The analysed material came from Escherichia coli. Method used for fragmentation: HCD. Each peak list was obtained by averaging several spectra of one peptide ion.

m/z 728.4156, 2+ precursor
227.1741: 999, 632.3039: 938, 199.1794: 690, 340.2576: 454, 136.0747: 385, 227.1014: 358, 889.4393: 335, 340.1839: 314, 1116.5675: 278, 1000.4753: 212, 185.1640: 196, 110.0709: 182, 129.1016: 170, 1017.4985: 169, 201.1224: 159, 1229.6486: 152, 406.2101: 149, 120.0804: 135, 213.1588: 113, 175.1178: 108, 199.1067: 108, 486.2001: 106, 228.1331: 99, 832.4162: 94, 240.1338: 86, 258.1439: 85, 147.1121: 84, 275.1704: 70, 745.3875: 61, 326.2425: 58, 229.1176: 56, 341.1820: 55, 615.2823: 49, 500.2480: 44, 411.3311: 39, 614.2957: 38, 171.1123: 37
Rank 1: IILVQGSIPEMQK
Certainty: near certain, 99%
Could also be: none close
Calculated monoisotopic mass: 1454.8167 Da | Protein: Protein TraW (traW, P18472) | Residues whose order the peaks leave open: P9-E10
Peak assignments:
ion	m/z
y1-H2O	129.1016
y1	147.1121
int LV-CO	185.1640
int PE-CO	199.1067
a2	199.1794
int SI	201.1224
int LV	213.1588
int PE	227.1014
b2	227.1741
int VQ	228.1331
y2-NH3	258.1439
y2	275.1704
int ILV	326.2425
int IPE	340.1839
b3	340.2576
int IPE isotope	341.1820
y3	406.2101
int PEMQ	486.2001
y9-H2O(2+)	500.2480
y5-H2O	614.2957
y5-NH3	615.2823
y5	632.3039
y6	745.3875
y7	832.4162
y8	889.4393
y9-NH3	1000.4753
y9	1017.4985
y10	1116.5675
y11	1229.6486